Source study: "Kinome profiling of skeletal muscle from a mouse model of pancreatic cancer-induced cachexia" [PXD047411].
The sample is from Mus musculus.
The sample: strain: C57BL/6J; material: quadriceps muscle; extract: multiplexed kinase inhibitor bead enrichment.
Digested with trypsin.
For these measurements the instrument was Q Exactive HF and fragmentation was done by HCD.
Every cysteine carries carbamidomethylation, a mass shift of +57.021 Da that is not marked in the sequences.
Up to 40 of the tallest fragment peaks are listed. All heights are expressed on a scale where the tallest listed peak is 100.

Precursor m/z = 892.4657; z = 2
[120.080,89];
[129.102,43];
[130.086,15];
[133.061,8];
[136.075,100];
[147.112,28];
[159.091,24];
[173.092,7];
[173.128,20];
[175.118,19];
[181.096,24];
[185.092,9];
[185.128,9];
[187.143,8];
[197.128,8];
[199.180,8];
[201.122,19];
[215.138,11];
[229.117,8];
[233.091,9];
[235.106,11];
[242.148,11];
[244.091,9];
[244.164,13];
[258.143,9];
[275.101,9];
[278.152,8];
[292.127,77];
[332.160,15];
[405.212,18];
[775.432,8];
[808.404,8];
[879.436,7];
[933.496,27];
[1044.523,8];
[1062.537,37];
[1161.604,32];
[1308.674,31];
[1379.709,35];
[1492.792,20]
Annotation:
175.118 y1 +R
775.432 y7
933.496 y9 +GT
1062.537 y10 +E
1161.604 y11 +V
1308.674 y12 +F
1379.709 y13 +A
1492.792 y14 +I
292.127 b2 +YQ
405.212 b3 +I
1044.523 y10-H2O
275.101 b2-NH3
173.092 internal TA
173.128 internal SL-CO
185.128 internal IA
201.122 internal SL
229.117 internal VE
242.148 internal QI
120.080 imm(F)
136.075 imm(Y)
Interpretation: YQIAFVEGTASLEISR
Match confidence: 0.99
Alternative assignments: none found
Molecular formula: C80H126N20O26
Theoretical neutral mass: 1782.9152 Da
Precursor error: +0.9 ppm
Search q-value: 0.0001
Protein match: Titin (Ttn, A2ASS6)
Residues: 5047-5062
Stretches of unproven order: Y1-Q2, G8-T9, A10-S15